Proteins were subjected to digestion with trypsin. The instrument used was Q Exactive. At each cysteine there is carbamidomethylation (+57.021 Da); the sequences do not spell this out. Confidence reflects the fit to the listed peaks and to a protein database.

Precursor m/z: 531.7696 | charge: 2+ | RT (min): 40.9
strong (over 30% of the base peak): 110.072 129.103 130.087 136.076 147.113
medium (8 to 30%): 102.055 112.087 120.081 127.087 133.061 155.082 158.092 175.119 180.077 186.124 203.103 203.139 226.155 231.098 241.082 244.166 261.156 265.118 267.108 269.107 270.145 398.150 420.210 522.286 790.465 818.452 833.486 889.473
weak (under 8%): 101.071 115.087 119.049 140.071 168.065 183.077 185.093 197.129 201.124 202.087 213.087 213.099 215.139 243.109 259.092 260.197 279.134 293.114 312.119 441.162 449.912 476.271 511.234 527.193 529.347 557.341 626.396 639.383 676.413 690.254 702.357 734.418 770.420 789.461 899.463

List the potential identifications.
{"YEMHELLK": "high, 99%"}

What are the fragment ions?
102.055 immonium E, 110.072 immonium H, 129.103 y1-H2O, 130.087 y1-NH3, 136.076 immonium Y, 147.113 y1, 260.197 y2, 265.118 a2, 293.114 b2, 398.150 int(EMH), 511.234 int(MHEL), 527.193 int(EMHE), 639.383 y5, 690.254 b5, 770.420 y6, 899.463 y7
Probable co-eluting peptide: RDYPLGLAR, 2+, precursor 530.80. Ions: 175.119 y1, 529.347 y5, 626.396 y6, 702.357 b6, 789.461 y7